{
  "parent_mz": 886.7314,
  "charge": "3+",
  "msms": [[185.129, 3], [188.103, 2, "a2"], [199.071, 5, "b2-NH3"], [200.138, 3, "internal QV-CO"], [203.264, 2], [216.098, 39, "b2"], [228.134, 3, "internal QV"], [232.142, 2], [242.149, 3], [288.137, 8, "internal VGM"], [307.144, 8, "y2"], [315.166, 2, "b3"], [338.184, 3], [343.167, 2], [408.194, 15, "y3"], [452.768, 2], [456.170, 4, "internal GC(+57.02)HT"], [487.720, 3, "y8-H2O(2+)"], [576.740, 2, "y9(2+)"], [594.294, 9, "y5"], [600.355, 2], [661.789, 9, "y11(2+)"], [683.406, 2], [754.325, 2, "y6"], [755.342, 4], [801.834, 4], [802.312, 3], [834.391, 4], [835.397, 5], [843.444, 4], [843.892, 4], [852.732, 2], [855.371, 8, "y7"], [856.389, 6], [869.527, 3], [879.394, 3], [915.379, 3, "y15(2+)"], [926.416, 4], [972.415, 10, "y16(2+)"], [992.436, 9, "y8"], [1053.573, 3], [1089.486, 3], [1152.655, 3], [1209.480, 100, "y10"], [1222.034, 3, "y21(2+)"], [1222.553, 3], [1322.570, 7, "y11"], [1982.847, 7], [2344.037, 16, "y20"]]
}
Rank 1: SQVGMVLNLDKC(+47.98)IGC(+57.02)HTC(+57.02)SVTC(+57.02)K
Probability: 0.75

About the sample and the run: Derived from Enterobacter cloacae. Recorded for this sample: strain: ATCC 23355; material: cell lysate; extract: streptavidin enrichment of click-labelled proteins. Protease used: trypsin. Instrument | Q Exactive Plus. Charge deconvolution was applied to those fragments whose charge was readable.